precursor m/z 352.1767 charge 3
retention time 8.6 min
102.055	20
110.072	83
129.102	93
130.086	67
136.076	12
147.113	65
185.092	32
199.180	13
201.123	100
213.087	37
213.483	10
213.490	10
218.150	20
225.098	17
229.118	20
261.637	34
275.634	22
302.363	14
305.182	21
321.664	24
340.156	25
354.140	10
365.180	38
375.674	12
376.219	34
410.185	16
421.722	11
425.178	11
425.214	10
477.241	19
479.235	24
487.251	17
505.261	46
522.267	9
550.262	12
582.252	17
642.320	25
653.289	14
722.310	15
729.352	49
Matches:
  PDLSHEASAK: 99%
Modifications: none
Theoretical neutral mass: 1053.5091 Da
Precursor mass error: -0.8 ppm
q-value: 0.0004
Species: Legionella pneumophila
Neutral mass: 1053.508 Da
Residues whose order the peaks leave open: none
Peak annotations:
imm E	102.055
imm H	110.072
y1-H2O	129.102
y1-NH3	130.086
y1	147.113
a2	185.092
y2-NH3	201.123
b2	213.087
y2	218.150
internal SH	225.098
internal DL	229.118
b5++	275.634
y3	305.182
y6++	321.664
b6++	340.156
internal SHE	354.140
y7++	365.180
b7++	375.674
y4	376.219
b8-H2O++	410.185
y8++	421.722
internal SHEA	425.178
y9++	479.235
y5-H2O	487.251
y5	505.261
a5	522.267
b5	550.262
y6	642.320
y7	729.352

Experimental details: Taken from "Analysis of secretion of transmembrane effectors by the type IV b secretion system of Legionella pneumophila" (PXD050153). Sample organism: Legionella pneumophila. Protein digestion was performed with trypsin. Spectra were acquired by HCD fragmentation; the instrument was Q Exactive.